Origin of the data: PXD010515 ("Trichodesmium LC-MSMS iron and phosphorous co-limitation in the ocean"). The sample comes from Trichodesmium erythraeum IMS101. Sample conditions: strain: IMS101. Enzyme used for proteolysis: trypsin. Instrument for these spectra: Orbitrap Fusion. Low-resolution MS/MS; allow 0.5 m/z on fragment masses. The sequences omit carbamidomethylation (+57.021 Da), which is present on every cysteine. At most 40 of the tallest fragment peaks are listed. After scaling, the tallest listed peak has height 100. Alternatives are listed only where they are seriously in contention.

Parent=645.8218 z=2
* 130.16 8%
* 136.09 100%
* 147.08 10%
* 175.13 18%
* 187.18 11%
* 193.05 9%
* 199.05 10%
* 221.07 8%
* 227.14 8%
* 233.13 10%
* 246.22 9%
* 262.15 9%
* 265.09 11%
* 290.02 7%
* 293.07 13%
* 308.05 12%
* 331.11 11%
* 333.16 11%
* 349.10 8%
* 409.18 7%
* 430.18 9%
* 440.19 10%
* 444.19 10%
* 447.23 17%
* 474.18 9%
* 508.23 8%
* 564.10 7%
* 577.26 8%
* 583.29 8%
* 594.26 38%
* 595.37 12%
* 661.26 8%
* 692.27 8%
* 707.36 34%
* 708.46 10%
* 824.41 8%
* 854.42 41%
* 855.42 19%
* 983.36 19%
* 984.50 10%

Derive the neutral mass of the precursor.
The m/z less the proton mass (1.00728), all multiplied by 2, is 1289.629 Da.

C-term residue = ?
Lysine [K].

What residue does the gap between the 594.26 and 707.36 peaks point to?
The gap is 113.10, which matches leucine or isoleucine (L/I), residue mass 113.08.

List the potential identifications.
SGYEFLFNSVK
P(correct): 99%
Next best: none

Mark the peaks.
136.09 Y immonium, 854.42 y7, 594.26 y5, 707.36 y6, 983.36 y8, 855.42 y7 isotope, 447.23 y4, 595.37 y5 isotope, 308.05 b3, 333.16 y3, 984.50 y8 isotope, 147.08 y1, 708.46 y6 isotope, 246.22 y2, 430.18 y4-NH3, 577.26 y5-NH3, 130.16 y1-NH3, 409.18 a4, 290.02 b3-H2O

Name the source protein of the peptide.
Glutaredoxin (Tery_0356, Q119J9), residues 162 to 172.

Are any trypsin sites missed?
No missed cleavages.